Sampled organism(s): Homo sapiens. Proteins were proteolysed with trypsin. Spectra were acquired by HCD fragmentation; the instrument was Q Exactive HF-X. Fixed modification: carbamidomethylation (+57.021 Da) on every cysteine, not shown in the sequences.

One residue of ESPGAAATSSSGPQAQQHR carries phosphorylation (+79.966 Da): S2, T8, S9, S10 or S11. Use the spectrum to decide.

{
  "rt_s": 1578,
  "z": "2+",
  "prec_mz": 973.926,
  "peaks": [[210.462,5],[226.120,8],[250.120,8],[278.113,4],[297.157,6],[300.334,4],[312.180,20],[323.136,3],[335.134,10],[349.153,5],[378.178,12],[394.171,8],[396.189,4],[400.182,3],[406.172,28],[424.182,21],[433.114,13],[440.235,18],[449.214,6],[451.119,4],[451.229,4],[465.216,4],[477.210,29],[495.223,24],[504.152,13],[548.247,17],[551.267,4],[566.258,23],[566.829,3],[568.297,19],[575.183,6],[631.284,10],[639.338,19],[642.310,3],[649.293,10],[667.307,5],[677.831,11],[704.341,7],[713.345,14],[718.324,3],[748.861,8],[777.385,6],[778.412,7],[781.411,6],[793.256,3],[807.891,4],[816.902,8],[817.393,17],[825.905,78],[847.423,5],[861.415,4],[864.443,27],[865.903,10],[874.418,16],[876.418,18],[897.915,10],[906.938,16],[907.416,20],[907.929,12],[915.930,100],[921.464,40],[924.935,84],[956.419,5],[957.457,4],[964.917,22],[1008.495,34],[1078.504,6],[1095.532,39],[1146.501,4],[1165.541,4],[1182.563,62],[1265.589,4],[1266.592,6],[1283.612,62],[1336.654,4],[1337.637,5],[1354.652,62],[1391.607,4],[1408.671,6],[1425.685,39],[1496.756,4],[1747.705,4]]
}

Evidence: y17++ at 825.905, y12 at 1283.612 and y13 at 1354.652. Fits S2. Does not fit T8. When tested against y17++ at 825.905, y12 at 1283.612 and y13 at 1354.652, the placement at S2 holds and the placement at S9 does not. A modification at S2 accounts for y17++ at 825.905, y12 at 1283.612 and y13 at 1354.652, whereas one at S10 does not. The modification sits at S2, so the peptide is ES[+79.9663]PGAAATSSSGPQAQQHR.

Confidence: 0.99
Peak annotations: 924.935 -> precursor-H3PO4++, 825.905 -> y17++, 1354.652 -> y13, 1283.612 -> y12, 1182.563 -> y11, 921.464 -> y8, 1425.685 -> y14, 1095.532 -> y10, 1008.495 -> y9, 864.443 -> y7, 495.223 -> b6-H3PO4, 566.258 -> b7-H3PO4, 964.917 -> precursor-H2O++, 424.182 -> b5-H3PO4, 312.180 -> y2, 568.297 -> y4, 639.338 -> y5, 440.235 -> y3, 817.393 -> y17-NH3++, 713.345 -> y14++, 504.152 -> b5-H2O, 433.114 -> b4-H2O, 677.831 -> y13++, 748.861 -> y15++, 226.120 -> int. PQ, 816.902 -> y17-H2O++, 704.341 -> y14-H2O++, 1266.592 -> y12-NH3, 1078.504 -> y10-NH3, 777.385 -> y16++, 575.183 -> b6-H2O, 1408.671 -> y14-NH3, 297.157 -> int. PQA, 667.307 -> b8-H3PO4, 1337.637 -> y13-NH3, 847.423 -> y7-NH3, 451.119 -> b4, 1265.589 -> y12-H2O, 1165.541 -> y11-NH3, 551.267 -> y4-NH3, 1336.654 -> y13-H2O, 642.310 -> y12++